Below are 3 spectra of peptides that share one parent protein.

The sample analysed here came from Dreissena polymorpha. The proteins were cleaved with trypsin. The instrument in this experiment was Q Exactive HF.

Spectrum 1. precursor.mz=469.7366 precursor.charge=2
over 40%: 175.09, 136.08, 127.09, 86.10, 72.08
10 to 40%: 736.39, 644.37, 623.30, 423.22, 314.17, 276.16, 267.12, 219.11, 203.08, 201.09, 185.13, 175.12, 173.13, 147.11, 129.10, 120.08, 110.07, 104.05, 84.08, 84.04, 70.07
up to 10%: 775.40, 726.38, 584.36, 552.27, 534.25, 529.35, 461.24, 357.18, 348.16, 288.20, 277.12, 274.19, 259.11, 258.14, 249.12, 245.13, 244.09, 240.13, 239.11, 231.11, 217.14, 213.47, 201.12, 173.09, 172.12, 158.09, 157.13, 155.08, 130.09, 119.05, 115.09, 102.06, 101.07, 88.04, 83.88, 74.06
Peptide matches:
* AMLAEFEK	99%
Ions assigned: immonium L/I = 86.10, a2 = 175.09, y1-H2O = 129.10, immonium F = 120.08, y5 = 623.30, y6 = 736.39, b2 = 203.08, immonium K-NH3 = 84.08, y1 = 147.11, y3 = 423.22, LAE internal = 314.17, immonium M = 104.05, immonium E-H2O = 84.04, y2 = 276.16, y1-NH3 = 130.09, y4 = 552.27, y2-H2O = 258.14, immonium E = 102.06, y4-H2O = 534.25, LAEF internal = 461.24, AEF internal = 348.16

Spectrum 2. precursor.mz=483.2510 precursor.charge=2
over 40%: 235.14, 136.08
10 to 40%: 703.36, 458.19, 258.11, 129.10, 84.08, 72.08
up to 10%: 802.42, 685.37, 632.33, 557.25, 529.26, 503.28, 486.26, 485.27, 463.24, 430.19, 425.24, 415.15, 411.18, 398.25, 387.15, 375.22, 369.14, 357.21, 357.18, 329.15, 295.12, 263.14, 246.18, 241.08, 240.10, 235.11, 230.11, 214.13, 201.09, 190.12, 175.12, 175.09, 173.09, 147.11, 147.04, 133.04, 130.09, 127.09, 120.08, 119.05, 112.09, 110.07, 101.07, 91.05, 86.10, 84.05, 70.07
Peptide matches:
* YVAEQEVK	99%
Ions assigned: immonium Y = 136.08, a2 = 235.14, y6 = 703.36, immonium V = 72.08, y1-H2O = 129.10, AEQE internal = 458.19, immonium K-NH3 = 84.08, EQ internal = 258.11, y1 = 147.11, b2 = 263.14, y2 = 246.18, AEQ internal = 329.15, immonium Q = 101.07, y1-NH3 = 130.09, EQ-H2O internal = 240.10, AE internal = 201.09, y7 = 802.42, y4 = 503.28, y4-NH3 = 486.26, y5 = 632.33, QEV internal = 357.18, y3-H2O = 357.21, y4-H2O = 485.27, EQE-H2O internal = 369.14, immonium E-H2O = 84.05, y3 = 375.22, EQE internal = 387.15, EQ-CO internal = 230.11, AE-CO internal = 173.09

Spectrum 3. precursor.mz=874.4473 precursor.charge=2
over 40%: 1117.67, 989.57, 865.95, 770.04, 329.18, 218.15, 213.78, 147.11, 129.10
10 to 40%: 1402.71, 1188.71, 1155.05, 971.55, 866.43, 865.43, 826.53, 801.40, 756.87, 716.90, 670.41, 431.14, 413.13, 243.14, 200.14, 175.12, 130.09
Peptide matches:
* EADDEAKYRPLIEAK	99%
Ions assigned: y1-H2O = 129.10, y8 = 989.57, y1 = 147.11, y2 = 218.15, y3-H2O = 329.18, y9 = 1117.67, prec-NH3++ = 865.95, y10 = 1188.71, y1-NH3 = 130.09, prec-H2O++ = 865.43, b14++ = 801.40, b4-H2O = 413.13, y6 = 670.41, y7 = 826.53, b13-H2O++ = 756.87, b4 = 431.14, y8-H2O = 971.55, y12++ = 716.90, y2-H2O = 200.14

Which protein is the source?
ATP synthase subunit d, mitochondrial (DPMN_025155, A0A9D4LQS5).

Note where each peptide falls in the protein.
AMLAEFEK (65-72), YVAEQEVK (106-113), EADDEAKYRPLIEAK (190-204).

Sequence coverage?
They account for 31 of the protein's 224 residues (14%).